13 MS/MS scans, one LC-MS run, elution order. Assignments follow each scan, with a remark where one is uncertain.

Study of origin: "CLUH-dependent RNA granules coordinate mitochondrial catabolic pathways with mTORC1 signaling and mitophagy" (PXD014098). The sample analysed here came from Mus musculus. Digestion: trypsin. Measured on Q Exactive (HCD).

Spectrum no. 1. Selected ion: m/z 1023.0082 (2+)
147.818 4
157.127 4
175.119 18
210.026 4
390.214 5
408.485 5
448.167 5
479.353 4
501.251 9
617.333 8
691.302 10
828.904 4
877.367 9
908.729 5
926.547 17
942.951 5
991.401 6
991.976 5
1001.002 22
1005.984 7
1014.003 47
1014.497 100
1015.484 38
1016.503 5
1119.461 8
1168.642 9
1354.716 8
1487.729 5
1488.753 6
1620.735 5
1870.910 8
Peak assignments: 175.119 is y1 +R, 390.214 is y3 +TN, 617.333 is y5 +NI, 926.547 is y8 +PVL, 1168.642 is y10 +NQ, 1354.716 is y12 +GQ[+0.9840], 691.302 is b6, 877.367 is b8 +GQ[+0.9840], 991.401 is b9 +N, 1119.461 is b10 +Q, 1870.910 is b17, 1014.003 is parent-H2O²⁺, 1014.497 is parent-NH3²⁺
Shortlist:
1) MSMANRGQ[+0.9840]NQPVLNITNR (more likely than not, 80%)
2) something else (less likely, 20%)

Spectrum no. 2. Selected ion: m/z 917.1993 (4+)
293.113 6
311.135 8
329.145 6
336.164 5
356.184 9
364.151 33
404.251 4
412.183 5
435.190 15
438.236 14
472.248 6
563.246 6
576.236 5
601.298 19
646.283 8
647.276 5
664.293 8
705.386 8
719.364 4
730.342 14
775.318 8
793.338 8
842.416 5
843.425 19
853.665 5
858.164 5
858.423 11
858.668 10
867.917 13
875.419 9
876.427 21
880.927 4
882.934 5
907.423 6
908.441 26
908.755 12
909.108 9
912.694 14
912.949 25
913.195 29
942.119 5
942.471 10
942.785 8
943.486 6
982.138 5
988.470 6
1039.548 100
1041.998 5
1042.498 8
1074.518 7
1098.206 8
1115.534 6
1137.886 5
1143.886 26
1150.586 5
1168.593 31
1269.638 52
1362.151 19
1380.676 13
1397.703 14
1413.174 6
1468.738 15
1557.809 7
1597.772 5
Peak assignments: 404.251 is y4, 1041.998 is y18²⁺, 1115.534 is y19²⁺ +F, 842.416 is y22³⁺ +GTH, 1362.151 is y24²⁺ +PT, 908.441 is y24³⁺, 942.119 is y25³⁺ +T, 1074.518 is y28³⁺ +FIH, 1098.206 is y29³⁺ +A, 1143.886 is y30³⁺ +H, 858.164 is y30⁴⁺, 882.934 is y31⁴⁺ +V, 705.386 is b6, 943.486 is b8 +HT, 472.248 is b8²⁺, 1042.498 is b27³⁺, 356.184 is b3-H2O, 912.694 is parent-H2O⁴⁺, 912.949 is parent-NH3⁴⁺, 336.164 is int. HTP, 913.195 is parent-NH3⁴⁺ iso1
Shortlist:
1) HVHAFIHTPTGTHFC[+57.0215]EVEQM[+31.9898]RNGPPVIHSGIK (less likely, 35%)
2) something else (more likely than not, 65%)

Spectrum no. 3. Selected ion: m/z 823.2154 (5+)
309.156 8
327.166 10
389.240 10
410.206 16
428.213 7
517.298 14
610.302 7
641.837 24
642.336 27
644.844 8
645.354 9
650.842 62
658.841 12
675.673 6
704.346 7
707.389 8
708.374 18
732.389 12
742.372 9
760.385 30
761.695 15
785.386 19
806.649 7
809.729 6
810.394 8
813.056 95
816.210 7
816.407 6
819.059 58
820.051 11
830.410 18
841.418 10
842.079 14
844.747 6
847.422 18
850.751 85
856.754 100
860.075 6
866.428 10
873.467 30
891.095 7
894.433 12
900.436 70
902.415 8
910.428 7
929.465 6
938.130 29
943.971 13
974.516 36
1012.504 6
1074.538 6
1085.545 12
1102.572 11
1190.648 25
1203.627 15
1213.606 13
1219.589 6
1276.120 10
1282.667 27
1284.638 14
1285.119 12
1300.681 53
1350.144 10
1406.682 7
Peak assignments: 389.240 is y3 +IEK, 517.298 is y5 +GA, 645.354 is y6 +Q, 760.385 is y7 +S[+27.9949], 873.467 is y8 +I, 974.516 is y9 +T, 1102.572 is y10 +Q, 1203.627 is y11 +T, 1300.681 is y12 +P, 650.842 is y12²⁺, 707.389 is y13²⁺ +L, 658.841 is b12²⁺, 708.374 is b13²⁺ +V, 830.410 is b15²⁺ +ED, 894.433 is b17²⁺ +AG, 943.971 is b18²⁺ +V, 1012.504 is b19²⁺ +H, 704.346 is b20³⁺ +S, 761.695 is b22³⁺ +GD, 785.386 is b23³⁺ +A, 819.059 is b24³⁺ +T, 1284.638 is b25²⁺ +L, 856.754 is b25³⁺, 1350.144 is b26²⁺ +M, 900.436 is b26³⁺, 1406.682 is b27²⁺ +L, 938.130 is b27³⁺, 742.372 is y7-H2O, 1085.545 is y10-NH3, 1282.667 is y12-H2O, 641.837 is y12-H2O²⁺, 642.336 is y12-NH3²⁺, 1219.589 is b24-NH3²⁺, 1276.120 is b25-NH3²⁺, 309.156 is int. PTQ-H2O, 327.166 is int. PTQ, 428.213 is int. PTQT
Shortlist:
1) EGRVISHAISEHVEDAGVHSGDATLMLPTQTIS[+27.9949]QGAIEK (highly likely, 90%)
PTMs: formylation on S33
Formula: C174H283N51O62S
Share of listed intensity explained: 66%

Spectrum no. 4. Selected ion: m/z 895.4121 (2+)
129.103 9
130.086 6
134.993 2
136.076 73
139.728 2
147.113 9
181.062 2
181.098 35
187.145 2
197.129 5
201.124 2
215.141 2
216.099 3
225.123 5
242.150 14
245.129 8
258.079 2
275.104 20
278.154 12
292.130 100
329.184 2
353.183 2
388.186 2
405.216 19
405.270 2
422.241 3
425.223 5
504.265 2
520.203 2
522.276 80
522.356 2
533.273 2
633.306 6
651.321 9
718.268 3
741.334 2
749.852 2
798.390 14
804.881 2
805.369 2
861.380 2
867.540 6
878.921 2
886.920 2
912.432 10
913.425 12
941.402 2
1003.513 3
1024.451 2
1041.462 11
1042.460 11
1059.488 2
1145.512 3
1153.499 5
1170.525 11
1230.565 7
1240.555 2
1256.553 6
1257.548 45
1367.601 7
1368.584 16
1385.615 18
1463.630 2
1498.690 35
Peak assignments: 147.113 is y1 +K, 278.154 is y2 +M, 425.223 is y3 +F, 522.276 is y4 +P, 651.321 is y5 +E, 798.390 is y6 +F, 913.425 is y7 +N[+0.9840], 1042.460 is y8 +E, 1170.525 is y9 +Q, 1257.548 is y10 +S, 1385.615 is y11 +Q, 1498.690 is y12 +L, 749.852 is y12²⁺, 292.130 is b2 +YQ, 405.216 is b3 +L, 533.273 is b4 +Q, 129.103 is y1-H2O, 130.086 is y1-NH3, 504.265 is y4-H2O, 633.306 is y5-H2O, 1024.451 is y8-H2O, 1153.499 is y9-NH3, 1367.601 is y11-H2O, 1368.584 is y11-NH3, 741.334 is y12-NH3²⁺, 804.881 is y13-H2O²⁺, 805.369 is y13-NH3²⁺, 275.104 is b2-NH3, 388.186 is b3-NH3, 216.099 is int. QS, 242.150 is int. QL, 245.129 is int. PF, 329.184 is int. LQS, 520.203 is int. QEN[+0.9840]F, 136.076 is imm Y
Shortlist:
1) YQLQSQEN[+0.9840]FEPFMK (highly likely, 95%)
PTMs: deamidation on N8
Formula: C81H116N18O26S
Share of listed intensity explained: 81%

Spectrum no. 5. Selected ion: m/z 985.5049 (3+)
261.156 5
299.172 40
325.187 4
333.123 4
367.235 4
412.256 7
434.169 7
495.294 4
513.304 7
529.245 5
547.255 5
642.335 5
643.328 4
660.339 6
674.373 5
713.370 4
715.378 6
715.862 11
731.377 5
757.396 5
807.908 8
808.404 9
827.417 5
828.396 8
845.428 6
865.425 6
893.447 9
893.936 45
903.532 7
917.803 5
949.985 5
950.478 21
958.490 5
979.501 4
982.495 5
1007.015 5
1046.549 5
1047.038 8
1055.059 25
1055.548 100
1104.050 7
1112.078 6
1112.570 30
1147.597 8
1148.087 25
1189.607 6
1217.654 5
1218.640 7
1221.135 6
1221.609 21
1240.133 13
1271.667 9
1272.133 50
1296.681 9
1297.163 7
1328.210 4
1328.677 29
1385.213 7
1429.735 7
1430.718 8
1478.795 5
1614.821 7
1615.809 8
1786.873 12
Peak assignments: 261.156 is y2 +NK, 1217.654 is y11, 1429.735 is y13 +PD, 715.378 is y13²⁺, 1614.821 is y16 +GGA, 807.908 is y16²⁺, 865.425 is y17²⁺ +N[+0.9840], 1786.873 is y18 +G, 893.936 is y18²⁺, 950.478 is y19²⁺ +I, 1007.015 is y20²⁺ +I, 1112.570 is y22²⁺ +NP, 1148.087 is y23²⁺ +A, 1221.609 is y24²⁺ +M[+15.9949], 1272.133 is y25²⁺ +T, 1328.677 is y26²⁺ +L, 1385.213 is y27²⁺ +I, 299.172 is b3 +GQI, 412.256 is b4 +L, 513.304 is b5 +T, 660.339 is b6 +M[+15.9949], 731.377 is b7 +A, 845.428 is b8 +N, 1055.548 is b10 +PI, 1046.549 is y21-H2O²⁺, 1047.038 is y21-NH3²⁺, 1104.050 is y22-NH3²⁺, 1189.607 is y24-CH4SO²⁺, 1240.133 is y25-CH4SO²⁺, 1296.681 is y26-CH4SO²⁺, 495.294 is b5-H2O, 642.335 is b6-H2O, 713.370 is b7-H2O, 827.417 is b8-H2O, 828.396 is b8-NH3, 979.501 is parent-H2O³⁺, 325.187 is int. NPI, 333.123 is int. M[+15.9949]AN, 808.404 is y16²⁺ iso1
Shortlist:
1) GQILTM[+15.9949]ANPIIGN[+0.9840]GGAPDTTARDELGLNK (more likely than not, 70%)
2) GQILTM[+15.9949]ANPIIGNGGAPDTTARDELGLN[+0.9840]K (less likely, 15%)

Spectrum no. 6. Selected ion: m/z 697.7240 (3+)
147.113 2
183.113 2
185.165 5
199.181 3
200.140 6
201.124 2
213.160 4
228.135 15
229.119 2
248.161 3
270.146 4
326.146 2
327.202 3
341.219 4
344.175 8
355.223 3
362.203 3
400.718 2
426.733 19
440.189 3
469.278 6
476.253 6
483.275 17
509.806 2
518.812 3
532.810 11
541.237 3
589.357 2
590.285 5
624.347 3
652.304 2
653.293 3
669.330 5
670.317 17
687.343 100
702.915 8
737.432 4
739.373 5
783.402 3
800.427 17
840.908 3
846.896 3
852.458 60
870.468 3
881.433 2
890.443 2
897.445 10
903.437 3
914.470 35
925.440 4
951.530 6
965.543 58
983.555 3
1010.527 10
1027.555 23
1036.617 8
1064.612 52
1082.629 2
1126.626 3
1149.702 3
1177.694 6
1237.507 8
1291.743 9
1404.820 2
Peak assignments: 147.113 is y1 +K, 248.161 is y2 +T, 362.203 is y3 +N, 590.285 is y5 +NN, 687.343 is y6 +P, 344.175 is y6²⁺, 800.427 is y7 +L, 400.718 is y7²⁺, 914.470 is y8 +N, 1027.555 is y9 +I, 1126.626 is y10 +V, 624.347 is b6, 737.432 is b7 +I, 852.458 is b8 +D, 426.733 is b8²⁺, 965.543 is b9 +L, 483.275 is b9²⁺, 1064.612 is b10 +V, 532.810 is b10²⁺, 1177.694 is b11 +I, 589.357 is b11²⁺, 1291.743 is b12 +N, 1404.820 is b13 +L, 702.915 is b13²⁺, 669.330 is y6-H2O, 670.317 is y6-NH3, 783.402 is y7-NH3, 897.445 is y8-NH3, 1010.527 is y9-NH3, 199.181 is a2, 1036.617 is a10, 1149.702 is a11, 183.113 is int. SI-H2O, 185.165 is int. LV-CO, 200.140 is int. IN-CO, 201.124 is int. SI, 213.160 is int. LV, 228.135 is int. IN, 229.119 is int. ID, 326.146 is int. PNN, 327.202 is int. VIN, 341.219 is int. INL, 440.189 is int. PNNN, 541.237 is int. PNNNT
Shortlist:
1) LIRD[-18.0106]GSIDLVINLPNNNTK (about even, 55%)
2) LIRDGS[-18.0106]IDLVINLPNNNTK (less likely, 20%)
3) LIRDGSID[-18.0106]LVINLPNNNTK (less likely, 10%)
4) something else (less likely, 15%)

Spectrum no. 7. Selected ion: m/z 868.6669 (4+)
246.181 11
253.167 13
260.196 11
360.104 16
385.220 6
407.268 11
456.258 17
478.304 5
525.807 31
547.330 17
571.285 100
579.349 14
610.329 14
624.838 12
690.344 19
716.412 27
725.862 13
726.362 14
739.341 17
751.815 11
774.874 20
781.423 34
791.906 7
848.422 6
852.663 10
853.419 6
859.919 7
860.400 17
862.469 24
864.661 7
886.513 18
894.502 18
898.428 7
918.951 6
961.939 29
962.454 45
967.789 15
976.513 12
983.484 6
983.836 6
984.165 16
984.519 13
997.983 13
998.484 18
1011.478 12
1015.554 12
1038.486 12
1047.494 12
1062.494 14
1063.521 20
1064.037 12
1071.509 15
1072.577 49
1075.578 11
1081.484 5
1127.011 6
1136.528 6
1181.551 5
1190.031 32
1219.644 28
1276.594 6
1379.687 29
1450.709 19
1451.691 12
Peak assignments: 260.196 is y2 +LK, 407.268 is y3 +F, 478.304 is y4 +A, 579.349 is y5 +T, 716.412 is y6 +H, 886.513 is y8 +GI, 1015.554 is y9 +E, 1072.577 is y10 +G, 1219.644 is y11 +F, 610.329 is y11²⁺, 1379.687 is y12 +C[+57.0215], 690.344 is y12²⁺, 1450.709 is y13 +A, 725.862 is y13²⁺, 918.951 is y17²⁺, 962.454 is y18²⁺ +S, 997.983 is y19²⁺ +A, 1071.509 is y20²⁺ +M[+15.9949], 967.789 is y26³⁺, 385.220 is b3 +LRD, 456.258 is b4 +A, 571.285 is b5 +D, 781.423 is b7 +PI, 894.502 is b8 +L, 525.807 is b9²⁺ +R, 739.341 is b12²⁺ +C[+47.9847]EM[+15.9949], 774.874 is b13²⁺ +A, 961.939 is b17²⁺, 1011.478 is b18²⁺ +V, 1127.011 is b20²⁺ +AC[+57.0215], 859.919 is y16-NH3²⁺, 1062.494 is y20-H2O²⁺, 253.167 is b2-NH3, 860.400 is b15-NH3²⁺, 1038.486 is b19-NH3²⁺, 852.663 is parent-CH4SO⁴⁺, 726.362 is y13²⁺ iso1, 998.484 is y19²⁺ iso1
Shortlist:
1) LRDADPILRC[+47.9847]EM[+15.9949]ASTGEVAC[+57.0215]FGEGIHTAFLK (highly likely, 85%)
2) something else (less likely, 15%)
PTMs: trioxidation on C10, oxidation on M12 and carbamidomethylation on C20
Formula: C147H235N41O50S3
Share of listed intensity explained: 72%

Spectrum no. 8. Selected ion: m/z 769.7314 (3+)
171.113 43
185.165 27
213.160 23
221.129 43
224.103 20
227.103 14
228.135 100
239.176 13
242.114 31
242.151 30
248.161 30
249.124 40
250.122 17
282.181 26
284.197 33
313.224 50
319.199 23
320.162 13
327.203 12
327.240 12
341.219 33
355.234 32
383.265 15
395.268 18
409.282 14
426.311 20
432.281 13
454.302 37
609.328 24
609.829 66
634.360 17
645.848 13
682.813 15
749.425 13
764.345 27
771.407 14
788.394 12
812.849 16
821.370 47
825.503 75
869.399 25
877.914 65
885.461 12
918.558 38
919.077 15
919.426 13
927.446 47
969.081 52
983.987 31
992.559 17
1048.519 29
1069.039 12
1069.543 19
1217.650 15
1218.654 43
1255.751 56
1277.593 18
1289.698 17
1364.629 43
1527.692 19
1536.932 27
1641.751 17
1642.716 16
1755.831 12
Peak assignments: 248.161 is y2 +TK, 319.199 is y3 +A, 432.281 is y4 +L, 634.360 is y5 +W[+15.9949], 771.407 is y6 +H, 885.461 is y7 +N, 1048.519 is y8 +Y, 1277.593 is y10 +ND, 1364.629 is y11 +S, 682.813 is y11²⁺, 1527.692 is y12 +Y, 764.345 is y12²⁺, 1641.751 is y13 +N, 821.370 is y13²⁺, 877.914 is y14²⁺ +L, 927.446 is y15²⁺ +V, 983.987 is y16²⁺ +L, 1069.039 is y18²⁺ +GL, 171.113 is b2 +VA, 228.135 is b3 +G, 341.219 is b4 +L, 454.302 is b5 +L, 812.849 is y13-NH3²⁺, 869.399 is y14-NH3²⁺, 313.224 is a4, 426.311 is a5, 185.165 is int. LV-CO, 213.160 is int. LV, 242.151 is int. AGL, 284.197 is int. GLL, 327.203 is int. VLN, 355.234 is int. AGLL, 383.265 is int. GLLV, 1069.543 is y18²⁺ iso1
Shortlist:
1) VAGLLVLNYSNDYNHW[+15.9949]LATK (highly likely, 90%)
PTMs: oxidation on W16
Formula: C106H159N27O31
Share of listed intensity explained: 56%

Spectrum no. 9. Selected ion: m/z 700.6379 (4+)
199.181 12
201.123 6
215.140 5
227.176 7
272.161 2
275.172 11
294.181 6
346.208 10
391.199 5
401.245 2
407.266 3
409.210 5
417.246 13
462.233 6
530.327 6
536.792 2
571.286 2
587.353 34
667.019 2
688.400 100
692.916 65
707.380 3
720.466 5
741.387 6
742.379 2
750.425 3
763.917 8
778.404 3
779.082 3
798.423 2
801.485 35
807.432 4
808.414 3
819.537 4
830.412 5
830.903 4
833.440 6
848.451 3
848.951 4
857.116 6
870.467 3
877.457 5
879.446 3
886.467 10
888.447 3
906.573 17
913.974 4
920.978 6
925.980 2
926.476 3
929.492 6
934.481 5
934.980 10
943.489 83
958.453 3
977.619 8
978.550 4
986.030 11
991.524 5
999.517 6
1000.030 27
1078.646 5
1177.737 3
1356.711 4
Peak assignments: 275.172 is y3 +GAK, 346.208 is y4 +A, 417.246 is y5 +A, 530.327 is y6 +L, 587.353 is y7 +G, 294.181 is y7²⁺, 688.400 is y8 +T, 801.485 is y9 +I, 401.245 is y9²⁺, 227.176 is b2 +IL, 742.379 is b6, 870.467 is b7 +K, 999.517 is b8 +E, 1356.711 is b11 +PLF, 707.380 is b12²⁺ +G, 763.917 is b13²⁺ +I, 807.432 is b14²⁺ +S, 886.467 is b16²⁺ +TG, 943.489 is b17²⁺ +N, 1000.030 is b18²⁺ +I, 667.019 is b18³⁺, 201.123 is y2-NH3, 798.423 is b14-H2O²⁺, 848.951 is b15-H2O²⁺, 877.457 is b16-H2O²⁺, 934.481 is b17-H2O²⁺, 934.980 is b17-NH3²⁺, 991.524 is b18-NH3²⁺, 199.181 is a2, 215.140 is int. IT, 272.161 is int. ITG
Shortlist:
1) ILES[+27.9949]DRKEPLFGISTGNIITGLAAGAK (more likely than not, 65%)
2) [+27.9949]-ILESDRKEPLFGISTGNIITGLAAGAK (less likely, 15%)
3) something else (less likely, 20%)

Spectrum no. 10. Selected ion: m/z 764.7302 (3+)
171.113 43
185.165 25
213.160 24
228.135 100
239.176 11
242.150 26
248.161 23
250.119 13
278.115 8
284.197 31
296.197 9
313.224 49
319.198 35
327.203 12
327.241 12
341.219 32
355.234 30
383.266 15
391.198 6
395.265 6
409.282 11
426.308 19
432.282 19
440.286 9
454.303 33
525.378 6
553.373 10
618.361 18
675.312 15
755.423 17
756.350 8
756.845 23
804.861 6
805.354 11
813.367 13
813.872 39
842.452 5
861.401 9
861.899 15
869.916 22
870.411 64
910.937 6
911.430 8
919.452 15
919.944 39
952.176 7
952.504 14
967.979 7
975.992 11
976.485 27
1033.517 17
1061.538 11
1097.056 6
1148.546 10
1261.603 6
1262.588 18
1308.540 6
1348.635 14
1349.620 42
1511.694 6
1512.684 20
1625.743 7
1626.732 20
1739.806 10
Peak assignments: 248.161 is y2 +TK, 319.198 is y3 +A, 432.282 is y4 +L, 618.361 is y5 +W, 755.423 is y6 +H, 1033.517 is y8 +YN[+0.9840], 1148.546 is y9 +D, 1262.588 is y10 +N, 1349.620 is y11 +S, 675.312 is y11²⁺, 1512.684 is y12 +Y, 756.845 is y12²⁺, 1626.732 is y13 +N, 813.872 is y13²⁺, 1739.806 is y14 +L, 870.411 is y14²⁺, 919.944 is y15²⁺ +V, 976.485 is y16²⁺ +L, 1061.538 is y18²⁺ +GL, 1097.056 is y19²⁺ +A, 171.113 is b2 +VA, 228.135 is b3 +G, 341.219 is b4 +L, 454.303 is b5 +L, 553.373 is b6 +V, 804.861 is y13-H2O²⁺, 805.354 is y13-NH3²⁺, 861.401 is y14-H2O²⁺, 861.899 is y14-NH3²⁺, 910.937 is y15-H2O²⁺, 911.430 is y15-NH3²⁺, 967.979 is y16-NH3²⁺, 313.224 is a4, 426.308 is a5, 525.378 is a6, 185.165 is int. LV-CO, 213.160 is int. LV, 242.150 is int. AGL, 250.119 is int. NY-CO, 278.115 is int. NY, 284.197 is int. GLL, 327.203 is int. VLN, 355.234 is int. AGLL, 383.266 is int. GLLV, 391.198 is int. LNY, 440.286 is int. LVLN
Shortlist:
1) VAGLLVLNYSNDYN[+0.9840]HWLATK (highly likely, 95%)
PTMs: deamidation on N14
Formula: C106H158N26O31
Share of listed intensity explained: 85%

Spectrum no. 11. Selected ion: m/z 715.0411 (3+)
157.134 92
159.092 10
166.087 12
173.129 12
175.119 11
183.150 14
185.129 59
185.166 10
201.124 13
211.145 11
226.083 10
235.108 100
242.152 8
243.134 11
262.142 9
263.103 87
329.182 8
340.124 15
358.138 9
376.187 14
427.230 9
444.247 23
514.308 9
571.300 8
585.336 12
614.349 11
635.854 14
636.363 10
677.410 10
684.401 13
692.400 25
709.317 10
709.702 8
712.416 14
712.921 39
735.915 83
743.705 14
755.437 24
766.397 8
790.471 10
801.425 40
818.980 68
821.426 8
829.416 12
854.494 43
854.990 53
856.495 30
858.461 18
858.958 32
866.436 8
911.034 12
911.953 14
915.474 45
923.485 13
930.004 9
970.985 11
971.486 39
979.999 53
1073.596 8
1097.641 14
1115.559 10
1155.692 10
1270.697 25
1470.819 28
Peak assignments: 262.142 is y2 +DK, 444.247 is y4 +S[-18.0106]I, 1155.692 is y10, 1270.697 is y11 +D, 635.854 is y11²⁺, 692.400 is y12²⁺ +L, 1470.819 is y13 +S, 735.915 is y13²⁺, 801.425 is y14²⁺ +M, 858.461 is y15²⁺ +N, 915.474 is y16²⁺ +N, 979.999 is y17²⁺ +E, 185.129 is b2 +AL, 970.985 is y17-H2O²⁺, 971.486 is y17-NH3²⁺, 157.134 is a2, 340.124 is int. ENN-H2O, 358.138 is int. ENN, 858.958 is y15²⁺ iso1
Shortlist:
1) ALENNMSLDEIVRLTS[-18.0106]IDK (about even, 55%)
2) ALENNMSLDEIVRLTSID[-18.0106]K (less likely, 20%)
3) ALENNMSLD[-18.0106]EIVRLTSIDK (less likely, 5%)
4) something else (less likely, 20%)

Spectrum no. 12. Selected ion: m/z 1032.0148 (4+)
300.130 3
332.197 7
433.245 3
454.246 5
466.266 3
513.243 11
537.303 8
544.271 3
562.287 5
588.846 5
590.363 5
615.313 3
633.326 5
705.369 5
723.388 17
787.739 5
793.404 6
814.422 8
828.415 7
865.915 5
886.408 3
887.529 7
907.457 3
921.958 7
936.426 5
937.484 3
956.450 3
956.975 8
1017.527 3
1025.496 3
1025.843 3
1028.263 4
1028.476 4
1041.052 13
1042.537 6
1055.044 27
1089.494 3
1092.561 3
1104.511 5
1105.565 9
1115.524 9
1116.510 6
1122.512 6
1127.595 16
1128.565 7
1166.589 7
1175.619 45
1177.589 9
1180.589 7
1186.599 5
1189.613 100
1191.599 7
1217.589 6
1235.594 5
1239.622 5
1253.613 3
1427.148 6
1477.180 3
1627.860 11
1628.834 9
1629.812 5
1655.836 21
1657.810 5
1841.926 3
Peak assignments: 590.363 is y5, 887.529 is y8 +PSL, 1655.836 is y15, 828.415 is y15²⁺, 1841.926 is y16 +W, 956.975 is y17²⁺ +A, 1055.044 is y19²⁺ +PV, 1105.565 is y20²⁺ +T, 1189.613 is y22²⁺ +PA, 793.404 is y22³⁺, 332.197 is b3 +LFA, 433.245 is b4 +T, 562.287 is b5 +E, 633.326 is b6 +A, 936.426 is b9 +TSD, 1122.512 is b10 +W, 1235.594 is b11 +L, 544.271 is b5-H2O, 615.313 is b6-H2O, 1104.511 is b10-H2O, 1217.589 is b11-H2O, 300.130 is int. NAN, 454.246 is int. PVAW, 466.266 is int. PATPV, 537.303 is int. PATPVA
Shortlist:
1) LFATEATSDWLNANNVPATPVAWPS[+27.9949]QEGQNPSLSSIRK (less likely, 35%)
2) something else (more likely than not, 65%)

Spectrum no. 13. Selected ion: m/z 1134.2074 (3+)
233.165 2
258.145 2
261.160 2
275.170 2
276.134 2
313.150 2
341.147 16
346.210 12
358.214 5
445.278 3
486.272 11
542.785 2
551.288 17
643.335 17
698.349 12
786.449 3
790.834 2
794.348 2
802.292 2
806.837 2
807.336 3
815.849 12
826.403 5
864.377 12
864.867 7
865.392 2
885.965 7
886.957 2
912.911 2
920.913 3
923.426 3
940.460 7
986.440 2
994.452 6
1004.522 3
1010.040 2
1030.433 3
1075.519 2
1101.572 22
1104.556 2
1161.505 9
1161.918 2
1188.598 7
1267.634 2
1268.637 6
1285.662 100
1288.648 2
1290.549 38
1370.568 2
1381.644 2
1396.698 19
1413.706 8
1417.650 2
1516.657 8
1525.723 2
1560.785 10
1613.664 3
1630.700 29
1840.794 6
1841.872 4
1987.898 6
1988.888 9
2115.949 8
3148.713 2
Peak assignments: 275.170 is y2 +QK, 346.210 is y3 +A, 445.278 is y4 +V, 786.449 is y7 +NNL, 1004.522 is y9 +SM, 1101.572 is y10 +P, 551.288 is y10²⁺, 1188.598 is y11 +S, 1285.662 is y12 +P, 643.335 is y12²⁺, 1413.706 is y13 +Q, 1560.785 is y14 +F, 885.965 is y16²⁺ +PL, 261.160 is b2 +FI, 1161.505 is b9, 1290.549 is b10 +E, 1516.657 is b12 +PE, 1630.700 is b13 +N, 815.849 is b13²⁺, 864.377 is b14²⁺ +P, 920.913 is b15²⁺ +L, 1987.898 is b16 +F, 994.452 is b16²⁺, 2115.949 is b17 +Q, 258.145 is y2-NH3, 542.785 is y10-NH3²⁺, 1267.634 is y12-H2O, 1268.637 is y12-NH3, 1396.698 is y13-NH3, 698.349 is y13-H2O²⁺, 1613.664 is b13-NH3, 806.837 is b13-H2O²⁺, 807.336 is b13-NH3²⁺, 233.165 is a2, 276.134 is int. FQ, 313.150 is int. QPS, 341.147 is int. PEN, 358.214 is int. PLF, 486.272 is int. PLFQ, 1988.888 is b16 iso1
Shortlist:
1) FILDGW[+15.9949]HEM[+15.9949]EPENPLFQPSPSMNNLVAQK (about even, 55%)
2) FILDGWH[+15.9949]EM[+15.9949]EPENPLFQPSPSMNNLVAQK (less likely, 10%)
3) something else (less likely, 35%)